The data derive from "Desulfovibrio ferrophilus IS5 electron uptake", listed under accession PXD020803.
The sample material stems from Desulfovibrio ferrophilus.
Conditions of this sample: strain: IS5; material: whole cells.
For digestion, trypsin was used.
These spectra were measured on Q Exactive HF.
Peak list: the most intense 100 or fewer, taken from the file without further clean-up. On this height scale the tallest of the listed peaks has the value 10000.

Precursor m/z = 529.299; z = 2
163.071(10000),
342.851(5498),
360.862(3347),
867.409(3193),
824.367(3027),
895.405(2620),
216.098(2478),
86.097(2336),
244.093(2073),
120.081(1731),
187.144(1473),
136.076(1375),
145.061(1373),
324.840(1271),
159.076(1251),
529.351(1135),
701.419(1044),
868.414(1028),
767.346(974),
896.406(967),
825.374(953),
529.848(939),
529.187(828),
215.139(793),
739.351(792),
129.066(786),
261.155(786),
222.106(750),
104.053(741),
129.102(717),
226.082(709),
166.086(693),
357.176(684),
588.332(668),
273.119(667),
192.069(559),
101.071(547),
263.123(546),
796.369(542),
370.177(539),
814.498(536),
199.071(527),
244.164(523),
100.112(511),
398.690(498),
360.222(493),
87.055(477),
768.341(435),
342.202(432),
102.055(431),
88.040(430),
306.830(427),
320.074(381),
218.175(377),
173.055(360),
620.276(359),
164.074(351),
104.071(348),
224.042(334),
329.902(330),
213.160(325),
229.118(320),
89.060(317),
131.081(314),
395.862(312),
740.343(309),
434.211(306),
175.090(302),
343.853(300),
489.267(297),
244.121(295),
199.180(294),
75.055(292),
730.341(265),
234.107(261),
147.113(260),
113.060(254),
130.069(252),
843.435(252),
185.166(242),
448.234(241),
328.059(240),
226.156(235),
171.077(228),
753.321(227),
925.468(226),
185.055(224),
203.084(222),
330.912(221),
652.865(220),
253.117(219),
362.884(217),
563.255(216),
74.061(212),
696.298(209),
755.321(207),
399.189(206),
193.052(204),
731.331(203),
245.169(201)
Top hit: NEIIVEVNK [fairly high, 95%]
Chemical formula: C46H80N12O16
Calculated monoisotopic mass: 1056.5815 Da
From protein: Outer membrane chaperone Skp OmpH (DFE_0330, A0A2Z6AV45)
Organism: Desulfovibrio ferrophilus
Measured neutral mass: 1056.583 Da
Termini: one end was not made by the enzyme
Residues the ladder does not order: N1-E2
Ions assigned:
86.097  imm(L/I)
87.055  a(1)
102.055  imm(E)
129.102  y(1)-H2O
147.113  y(1)
216.098  a(2)
226.082  b(2)-H2O
244.093  b(2)
261.155  y(2)
342.202  y(6)-H2O++
357.176  b(3)
360.222  y(3)
489.267  y(4)
588.332  y(5)
701.419  y(6)
814.498  y(7)